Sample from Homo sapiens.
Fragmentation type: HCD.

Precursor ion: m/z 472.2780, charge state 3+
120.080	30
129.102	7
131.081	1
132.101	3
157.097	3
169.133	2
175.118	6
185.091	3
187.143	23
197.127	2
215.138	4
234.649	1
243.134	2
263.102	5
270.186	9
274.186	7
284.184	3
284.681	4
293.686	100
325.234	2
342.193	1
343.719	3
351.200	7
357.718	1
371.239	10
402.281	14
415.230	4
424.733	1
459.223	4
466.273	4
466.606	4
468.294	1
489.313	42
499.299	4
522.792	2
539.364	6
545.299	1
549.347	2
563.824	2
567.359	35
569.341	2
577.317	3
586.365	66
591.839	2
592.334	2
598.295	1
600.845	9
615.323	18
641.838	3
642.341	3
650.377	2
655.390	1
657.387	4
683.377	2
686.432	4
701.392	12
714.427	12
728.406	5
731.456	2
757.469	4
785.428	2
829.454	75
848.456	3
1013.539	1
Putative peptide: TIRPVFDPSKVR (firm)
Elemental formula: C64H107N19O17 | Theoretical neutral mass: 1413.8092 Da | Precursor mass error: +2.1 ppm | Explained intensity: 87% | Protein: Filamin-C (FLNC, Q14315) | Protein positions: 1148-1159 | Protein's organism: Homo sapiens | Precursor neutral mass: 1413.812 Da | Residues the ladder does not order: none
Labelled peaks:
120.080	30 Imm-F
129.102	7 n/a
131.081	1 n/a
132.101	3 n/a
157.097	3 int. PS-CO
169.133	2 n/a
175.118	6 y1
185.091	3 int. PS
187.143	23 a2
197.127	2 b2-H2O
215.138	4 b2
234.649	1 b4++
243.134	2 n/a
263.102	5 int. FD
270.186	9 n/a
274.186	7 y2
284.184	3 b5++
284.681	4 y5-H2O++
293.686	100 y5++
325.234	2 n/a
342.193	1 y6-H2O++
343.719	3 n/a
351.200	7 y6++
357.718	1 b6++
371.239	10 b3
402.281	14 y3
415.230	4 b7++
424.733	1 y7++
459.223	4 int. PVFD
466.273	4 precursor-H2O+++
466.606	4 precursor-H2O+++ iso1
468.294	1 b4
489.313	42 y4
499.299	4 n/a
522.792	2 y9++
539.364	6 a5
545.299	1 n/a
549.347	2 b5-H2O
563.824	2 n/a
567.359	35 b5
569.341	2 y5-NH3
577.317	3 n/a
586.365	66 y5
591.839	2 y10-H2O++
592.334	2 y10-NH3++
598.295	1 n/a
600.845	9 y10++
615.323	18 n/a
641.838	3 n/a
642.341	3 n/a
650.377	2 n/a
655.390	1 n/a
657.387	4 y11++
683.377	2 y6-H2O
686.432	4 a6
701.392	12 y6
714.427	12 b6
728.406	5 n/a
731.456	2 n/a
757.469	4 n/a
785.428	2 n/a
829.454	75 b7
848.456	3 y7
1013.539	1 b9